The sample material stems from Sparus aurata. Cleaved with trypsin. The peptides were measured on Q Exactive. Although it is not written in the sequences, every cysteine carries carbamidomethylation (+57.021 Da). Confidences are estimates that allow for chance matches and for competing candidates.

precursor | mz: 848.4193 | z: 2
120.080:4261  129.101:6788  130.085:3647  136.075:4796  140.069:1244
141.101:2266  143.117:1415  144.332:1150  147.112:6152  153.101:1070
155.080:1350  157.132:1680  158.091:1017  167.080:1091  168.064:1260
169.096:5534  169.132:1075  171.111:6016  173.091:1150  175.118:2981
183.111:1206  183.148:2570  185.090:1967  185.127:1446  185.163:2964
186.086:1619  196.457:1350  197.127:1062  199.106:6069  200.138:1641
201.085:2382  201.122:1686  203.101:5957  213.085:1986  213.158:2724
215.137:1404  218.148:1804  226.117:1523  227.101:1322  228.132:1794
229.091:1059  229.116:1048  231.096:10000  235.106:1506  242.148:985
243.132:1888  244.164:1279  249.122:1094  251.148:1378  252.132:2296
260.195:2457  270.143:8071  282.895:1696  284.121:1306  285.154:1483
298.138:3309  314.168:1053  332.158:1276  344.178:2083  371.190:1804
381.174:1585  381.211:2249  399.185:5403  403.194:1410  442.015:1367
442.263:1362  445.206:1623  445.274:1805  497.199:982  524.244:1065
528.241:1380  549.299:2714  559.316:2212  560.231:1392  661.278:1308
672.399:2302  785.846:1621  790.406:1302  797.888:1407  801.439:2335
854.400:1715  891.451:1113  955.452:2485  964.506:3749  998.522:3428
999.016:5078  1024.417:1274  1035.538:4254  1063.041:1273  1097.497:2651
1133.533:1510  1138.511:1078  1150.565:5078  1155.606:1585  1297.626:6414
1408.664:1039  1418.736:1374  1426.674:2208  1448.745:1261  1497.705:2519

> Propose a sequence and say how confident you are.
TPAEFDAYELNNAIK
Estimated confidence: strong, 90%

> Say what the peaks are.
  270.14 b3
  129.10 y1-18
  1297.63 y11
  147.11 y1
  199.11 b2
  171.11 a2
  399.19 b4
  1150.57 y10
  136.08 imm(Y)
  120.08 imm(F)
  1035.54 y9
  964.51 y8
  130.09 y1-17
  298.14 int. PAE
  1497.71 y13
  260.20 y2
  801.44 y7
  672.40 y6
  252.13 b3-18
  559.32 y5
  1426.67 y12
  445.27 y4
  371.19 a4
  445.21 int. PAEF
  381.17 b4-18
  1133.53 y10-17
  797.89 y14(2+)
  560.23 int. PAEFD
  528.24 b5-18
  661.28 b6
  1024.42 b9
  1408.66 y12-18
  242.15 a3
  497.20 int. FDAY

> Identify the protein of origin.
Annexin (ANXA11, A0A671XPV3), residues 287 to 301.

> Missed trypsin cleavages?
Zero missed sites.

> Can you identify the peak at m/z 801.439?
Ion y7 is the peak at m/z 801.439: the last 7 residues (ELNNAIK), charge 1+.

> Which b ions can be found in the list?
b2, b3, b4, b6 and b9.